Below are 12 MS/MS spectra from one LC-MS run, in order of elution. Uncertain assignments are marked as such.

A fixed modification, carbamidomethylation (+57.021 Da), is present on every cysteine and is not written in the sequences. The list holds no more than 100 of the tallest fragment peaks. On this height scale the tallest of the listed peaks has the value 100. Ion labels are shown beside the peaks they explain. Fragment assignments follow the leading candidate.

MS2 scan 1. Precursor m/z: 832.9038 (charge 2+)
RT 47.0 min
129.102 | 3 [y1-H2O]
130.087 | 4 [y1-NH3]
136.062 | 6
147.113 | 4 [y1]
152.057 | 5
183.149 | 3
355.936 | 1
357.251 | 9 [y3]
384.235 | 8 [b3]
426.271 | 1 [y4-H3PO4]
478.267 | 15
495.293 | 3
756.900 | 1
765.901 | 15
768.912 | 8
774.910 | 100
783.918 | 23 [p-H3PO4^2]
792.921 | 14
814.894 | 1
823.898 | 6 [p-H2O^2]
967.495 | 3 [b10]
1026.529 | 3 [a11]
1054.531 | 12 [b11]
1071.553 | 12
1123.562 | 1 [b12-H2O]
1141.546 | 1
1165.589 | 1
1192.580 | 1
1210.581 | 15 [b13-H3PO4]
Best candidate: RINPPSSGGTSSS(+79.97)PIK
ID confidence: 90%
Next best: -
Elemental formula: C66H114N21O27P

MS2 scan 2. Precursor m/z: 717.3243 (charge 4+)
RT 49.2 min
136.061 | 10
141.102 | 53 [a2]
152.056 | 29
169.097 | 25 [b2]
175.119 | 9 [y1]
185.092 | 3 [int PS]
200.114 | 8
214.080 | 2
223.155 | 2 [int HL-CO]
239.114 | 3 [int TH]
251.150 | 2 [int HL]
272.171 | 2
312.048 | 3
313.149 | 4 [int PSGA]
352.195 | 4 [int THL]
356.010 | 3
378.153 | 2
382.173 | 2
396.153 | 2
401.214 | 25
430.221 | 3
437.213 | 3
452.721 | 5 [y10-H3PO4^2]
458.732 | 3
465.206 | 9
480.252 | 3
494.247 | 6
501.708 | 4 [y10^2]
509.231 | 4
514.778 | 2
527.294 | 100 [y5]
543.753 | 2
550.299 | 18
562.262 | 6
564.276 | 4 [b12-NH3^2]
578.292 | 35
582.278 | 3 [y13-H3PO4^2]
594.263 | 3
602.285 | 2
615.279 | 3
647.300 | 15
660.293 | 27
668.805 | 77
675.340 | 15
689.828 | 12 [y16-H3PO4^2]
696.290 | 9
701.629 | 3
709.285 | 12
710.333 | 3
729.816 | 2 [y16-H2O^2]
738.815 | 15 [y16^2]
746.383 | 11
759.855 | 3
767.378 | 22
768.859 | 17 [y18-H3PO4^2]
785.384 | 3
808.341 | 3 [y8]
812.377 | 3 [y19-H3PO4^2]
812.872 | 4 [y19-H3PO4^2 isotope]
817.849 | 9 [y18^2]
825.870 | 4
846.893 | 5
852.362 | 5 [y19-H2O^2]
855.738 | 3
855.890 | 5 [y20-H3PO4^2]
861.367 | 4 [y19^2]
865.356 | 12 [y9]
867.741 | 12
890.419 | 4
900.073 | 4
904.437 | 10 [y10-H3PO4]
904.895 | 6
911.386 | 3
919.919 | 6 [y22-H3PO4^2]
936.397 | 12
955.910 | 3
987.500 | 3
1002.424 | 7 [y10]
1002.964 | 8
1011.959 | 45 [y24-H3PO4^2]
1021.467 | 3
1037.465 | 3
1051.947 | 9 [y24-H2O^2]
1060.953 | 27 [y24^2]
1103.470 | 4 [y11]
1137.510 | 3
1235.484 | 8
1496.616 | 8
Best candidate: APPQTHLPSGASSGTGSASATHGGGS(+79.97)PPGTR at M+1
ID confidence: 90%
Next best: -
Elemental formula: C114H182N39O46P

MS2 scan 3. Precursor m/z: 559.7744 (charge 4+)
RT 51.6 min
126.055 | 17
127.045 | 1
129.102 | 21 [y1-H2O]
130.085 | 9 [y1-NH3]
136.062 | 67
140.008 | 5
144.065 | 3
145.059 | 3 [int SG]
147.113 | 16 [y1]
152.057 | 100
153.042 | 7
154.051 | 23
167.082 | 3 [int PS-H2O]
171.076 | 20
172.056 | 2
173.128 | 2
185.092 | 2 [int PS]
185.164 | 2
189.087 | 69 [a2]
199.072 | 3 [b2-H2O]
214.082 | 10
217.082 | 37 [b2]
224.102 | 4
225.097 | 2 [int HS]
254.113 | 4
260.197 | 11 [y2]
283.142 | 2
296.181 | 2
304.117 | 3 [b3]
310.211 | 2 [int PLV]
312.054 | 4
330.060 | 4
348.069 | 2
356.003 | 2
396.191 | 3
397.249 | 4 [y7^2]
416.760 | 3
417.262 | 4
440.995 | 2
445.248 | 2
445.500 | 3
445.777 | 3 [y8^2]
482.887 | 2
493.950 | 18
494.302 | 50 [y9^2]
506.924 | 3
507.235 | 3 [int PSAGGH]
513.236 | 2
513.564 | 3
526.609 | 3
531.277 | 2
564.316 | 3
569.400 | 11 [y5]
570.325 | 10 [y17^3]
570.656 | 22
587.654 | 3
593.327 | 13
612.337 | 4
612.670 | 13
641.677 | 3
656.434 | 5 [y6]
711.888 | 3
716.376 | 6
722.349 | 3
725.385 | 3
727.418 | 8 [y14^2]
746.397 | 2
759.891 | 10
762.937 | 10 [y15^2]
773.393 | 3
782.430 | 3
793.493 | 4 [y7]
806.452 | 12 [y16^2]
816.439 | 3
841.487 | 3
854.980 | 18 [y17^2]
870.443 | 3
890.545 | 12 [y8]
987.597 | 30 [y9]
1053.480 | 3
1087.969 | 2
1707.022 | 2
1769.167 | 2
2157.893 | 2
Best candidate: SESGS(+79.97)PSAGGHSKPPHSPLVLK
ID confidence: 95%
Next best: -
Elemental formula: C93H151N28O34P

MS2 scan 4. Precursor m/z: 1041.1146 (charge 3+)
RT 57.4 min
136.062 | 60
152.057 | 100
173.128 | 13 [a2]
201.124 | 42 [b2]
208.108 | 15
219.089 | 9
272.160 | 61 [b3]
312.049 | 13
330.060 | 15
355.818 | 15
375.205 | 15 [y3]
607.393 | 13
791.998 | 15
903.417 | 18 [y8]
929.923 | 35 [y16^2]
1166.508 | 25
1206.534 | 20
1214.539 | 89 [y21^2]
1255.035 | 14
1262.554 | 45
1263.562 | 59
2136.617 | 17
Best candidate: SLAASS(+79.97)PPPCSQPSQCPEEKPQESSPMK
ID confidence: 45%
Next best: SLAAS(+79.97)SPPPCSQPSQCPEEKPQESSPMK, 15%
Localization is not certain.

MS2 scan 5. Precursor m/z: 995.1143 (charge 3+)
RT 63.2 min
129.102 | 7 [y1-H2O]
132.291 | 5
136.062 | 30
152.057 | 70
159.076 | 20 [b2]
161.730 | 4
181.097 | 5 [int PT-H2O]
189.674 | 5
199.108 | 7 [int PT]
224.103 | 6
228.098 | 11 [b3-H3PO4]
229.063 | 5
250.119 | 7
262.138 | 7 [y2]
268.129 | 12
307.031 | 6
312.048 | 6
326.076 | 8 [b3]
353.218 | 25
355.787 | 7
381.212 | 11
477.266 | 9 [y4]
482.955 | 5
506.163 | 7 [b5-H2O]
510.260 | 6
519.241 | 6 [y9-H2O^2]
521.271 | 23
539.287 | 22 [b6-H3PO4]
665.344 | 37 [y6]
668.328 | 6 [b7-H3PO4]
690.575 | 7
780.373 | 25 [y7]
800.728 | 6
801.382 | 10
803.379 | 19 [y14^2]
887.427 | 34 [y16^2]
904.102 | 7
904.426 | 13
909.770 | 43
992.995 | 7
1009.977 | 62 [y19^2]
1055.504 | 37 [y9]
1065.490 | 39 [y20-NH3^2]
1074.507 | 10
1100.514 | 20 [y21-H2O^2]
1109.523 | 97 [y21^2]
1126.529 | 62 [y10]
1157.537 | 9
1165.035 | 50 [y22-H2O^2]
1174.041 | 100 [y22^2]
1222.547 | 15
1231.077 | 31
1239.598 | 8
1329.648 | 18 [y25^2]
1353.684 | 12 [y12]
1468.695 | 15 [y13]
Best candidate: SAS(+79.97)PTIEAQGTSPAHDNIAFQDSTSKDK
ID confidence: 95%
Next best: -
Elemental formula: C121H192N35O51P

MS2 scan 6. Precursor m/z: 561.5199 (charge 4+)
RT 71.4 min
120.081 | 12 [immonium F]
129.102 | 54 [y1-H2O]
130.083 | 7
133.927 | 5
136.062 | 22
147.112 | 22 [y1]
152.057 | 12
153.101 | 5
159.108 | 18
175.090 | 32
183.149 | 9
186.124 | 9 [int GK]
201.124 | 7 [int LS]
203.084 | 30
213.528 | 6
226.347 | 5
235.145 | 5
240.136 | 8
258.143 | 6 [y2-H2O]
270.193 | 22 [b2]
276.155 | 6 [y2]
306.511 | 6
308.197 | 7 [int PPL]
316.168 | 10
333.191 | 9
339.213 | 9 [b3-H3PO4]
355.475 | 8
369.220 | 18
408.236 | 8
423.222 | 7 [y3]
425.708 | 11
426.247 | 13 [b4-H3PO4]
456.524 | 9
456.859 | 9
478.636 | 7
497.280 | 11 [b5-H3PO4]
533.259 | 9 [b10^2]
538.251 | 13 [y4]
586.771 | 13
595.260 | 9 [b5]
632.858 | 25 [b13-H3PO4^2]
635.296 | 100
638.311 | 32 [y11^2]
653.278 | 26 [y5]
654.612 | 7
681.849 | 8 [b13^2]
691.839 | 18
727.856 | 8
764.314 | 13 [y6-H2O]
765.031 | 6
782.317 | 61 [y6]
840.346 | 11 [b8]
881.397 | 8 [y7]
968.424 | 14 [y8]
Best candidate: RLS(+79.97)SASTGKPPLSVEDDFEK
ID confidence: 75%
Next best: RLSS(+79.97)ASTGKPPLSVEDDFEK, 20%
Localization is not certain.

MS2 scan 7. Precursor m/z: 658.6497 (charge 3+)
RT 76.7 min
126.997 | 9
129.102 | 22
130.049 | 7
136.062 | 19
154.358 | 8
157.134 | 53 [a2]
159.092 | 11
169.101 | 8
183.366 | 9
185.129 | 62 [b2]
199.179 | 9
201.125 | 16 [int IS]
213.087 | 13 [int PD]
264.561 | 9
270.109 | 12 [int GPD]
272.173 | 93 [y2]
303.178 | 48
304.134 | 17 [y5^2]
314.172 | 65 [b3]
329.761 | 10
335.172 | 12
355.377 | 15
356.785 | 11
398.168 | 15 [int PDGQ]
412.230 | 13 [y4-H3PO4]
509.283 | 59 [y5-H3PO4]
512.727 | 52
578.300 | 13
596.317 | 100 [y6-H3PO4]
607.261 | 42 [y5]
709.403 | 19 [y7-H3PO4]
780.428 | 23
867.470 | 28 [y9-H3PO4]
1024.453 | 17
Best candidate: ALEVAGPDGQASAISPAS(+79.97)PR
ID confidence: 90%
Next best: -
Elemental formula: C80H133N24O32P

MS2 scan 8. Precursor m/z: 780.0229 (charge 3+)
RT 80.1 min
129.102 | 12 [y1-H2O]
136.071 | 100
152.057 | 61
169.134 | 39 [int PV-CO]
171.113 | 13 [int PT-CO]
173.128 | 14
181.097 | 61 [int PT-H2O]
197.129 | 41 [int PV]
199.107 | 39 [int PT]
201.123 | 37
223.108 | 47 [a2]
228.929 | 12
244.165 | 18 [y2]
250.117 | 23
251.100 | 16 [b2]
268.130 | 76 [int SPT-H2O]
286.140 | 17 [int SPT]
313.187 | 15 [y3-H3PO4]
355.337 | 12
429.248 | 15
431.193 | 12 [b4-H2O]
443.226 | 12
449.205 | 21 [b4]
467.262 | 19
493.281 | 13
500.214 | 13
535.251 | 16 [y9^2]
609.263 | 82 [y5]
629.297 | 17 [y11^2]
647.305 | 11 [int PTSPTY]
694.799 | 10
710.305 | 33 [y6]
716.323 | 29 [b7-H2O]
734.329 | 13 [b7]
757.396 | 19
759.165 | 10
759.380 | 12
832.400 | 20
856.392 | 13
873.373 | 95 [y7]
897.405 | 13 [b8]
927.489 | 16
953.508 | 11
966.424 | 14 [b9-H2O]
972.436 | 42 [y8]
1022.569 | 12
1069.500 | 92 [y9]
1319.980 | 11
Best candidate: YSPTSPTYSPTSPVYTPTS(+79.97)PK
ID confidence: 98%
Next best: -
Elemental formula: C103H153N22O38P

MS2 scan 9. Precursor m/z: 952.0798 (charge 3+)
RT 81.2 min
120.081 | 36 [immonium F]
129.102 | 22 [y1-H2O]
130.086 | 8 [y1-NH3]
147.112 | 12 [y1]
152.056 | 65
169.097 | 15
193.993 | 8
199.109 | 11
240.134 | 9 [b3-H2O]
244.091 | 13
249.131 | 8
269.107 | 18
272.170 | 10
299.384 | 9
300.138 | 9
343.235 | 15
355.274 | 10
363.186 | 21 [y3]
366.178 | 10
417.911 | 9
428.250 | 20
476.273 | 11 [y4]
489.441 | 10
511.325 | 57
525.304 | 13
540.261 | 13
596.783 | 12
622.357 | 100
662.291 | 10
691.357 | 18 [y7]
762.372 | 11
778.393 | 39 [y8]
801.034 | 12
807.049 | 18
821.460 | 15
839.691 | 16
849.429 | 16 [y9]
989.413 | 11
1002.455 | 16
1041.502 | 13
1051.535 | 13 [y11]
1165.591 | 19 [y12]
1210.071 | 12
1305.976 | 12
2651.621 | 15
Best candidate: ASVNS(+79.97)ETESSFNINENTTASGTGLSEK
ID confidence: 25%
Next best: AS(+79.97)VNSETESSFNINENTTASGTGLSEK, 15%; ASVNSETES(+79.97)SFNINENTTASGTGLSEK, 15%; ASVNSET(+79.97)ESSFNINENTTASGTGLSEK, 15%
Localization is not certain.

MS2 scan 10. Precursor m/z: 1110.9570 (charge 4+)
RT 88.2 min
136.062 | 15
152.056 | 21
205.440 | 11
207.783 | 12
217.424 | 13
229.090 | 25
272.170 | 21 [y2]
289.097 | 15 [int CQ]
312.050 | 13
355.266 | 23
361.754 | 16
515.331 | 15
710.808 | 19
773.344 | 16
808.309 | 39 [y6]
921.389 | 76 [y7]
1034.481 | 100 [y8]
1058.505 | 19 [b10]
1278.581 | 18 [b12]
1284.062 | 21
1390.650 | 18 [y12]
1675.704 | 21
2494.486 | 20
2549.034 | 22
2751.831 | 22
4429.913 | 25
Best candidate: KGEEEVTAVDGYET(+79.97)DHQDYCEVCQQGGEIILCDTCPR
ID confidence: 35%
Next best: KGEEEVTAVDGYETDHQDY(+79.97)CEVCQQGGEIILCDTCPR, 20%
Localization is not certain.

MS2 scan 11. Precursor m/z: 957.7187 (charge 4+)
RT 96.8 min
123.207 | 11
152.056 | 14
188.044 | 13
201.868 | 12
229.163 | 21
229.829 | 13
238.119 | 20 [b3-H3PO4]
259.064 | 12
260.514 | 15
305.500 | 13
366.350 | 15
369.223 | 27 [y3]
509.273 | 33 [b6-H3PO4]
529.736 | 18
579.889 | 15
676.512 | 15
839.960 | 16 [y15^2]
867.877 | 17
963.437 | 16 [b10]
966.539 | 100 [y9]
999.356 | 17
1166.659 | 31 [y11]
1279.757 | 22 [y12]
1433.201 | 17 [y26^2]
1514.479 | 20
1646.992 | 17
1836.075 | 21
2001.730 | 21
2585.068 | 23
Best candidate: GT(+79.97)PLGTPATSPPPAPLCHSDDYVHISLPQATVTPPR
ID confidence: 20%
Next best: GTPLGTPATS(+79.97)PPPAPLCHSDDYVHISLPQATVTPPR, 15%; GTPLGT(+79.97)PATSPPPAPLCHSDDYVHISLPQATVTPPR, 15%
Localization is not certain.

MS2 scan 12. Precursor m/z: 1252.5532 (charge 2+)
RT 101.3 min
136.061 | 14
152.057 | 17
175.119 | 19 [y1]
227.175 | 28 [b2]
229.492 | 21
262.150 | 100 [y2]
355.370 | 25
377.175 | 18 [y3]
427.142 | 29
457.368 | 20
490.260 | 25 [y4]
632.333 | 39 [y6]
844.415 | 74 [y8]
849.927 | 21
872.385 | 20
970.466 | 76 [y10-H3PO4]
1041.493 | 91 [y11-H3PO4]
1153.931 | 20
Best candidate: ILEYNNENDFLAGS(+79.97)PDAAIDSR
ID confidence: 90%
Next best: -
Elemental formula: C104H159N28O42P

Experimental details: The sample derives from Homo sapiens. The study asks how bone marrow adipocytes change the signalling of acute lymphoblastic leukaemia cells. Nalm-6 cells were co-cultured with 3T3-L1 adipocytes or pre-adipocytes for 24 or 72 h, then profiled by label-free phosphoproteomics. There were two biological replicates per condition, each injected twice. Sample conditions: strain: Nalm-6; material: leukaemia cells isolated from co-culture; health: acute lymphoblastic leukaemia; medium: RPMI 1640 with 10% FBS; extract: phosphopeptides (TiO2 enrichment). Digestion enzyme: trypsin. Instrument of acquisition: Q Exactive.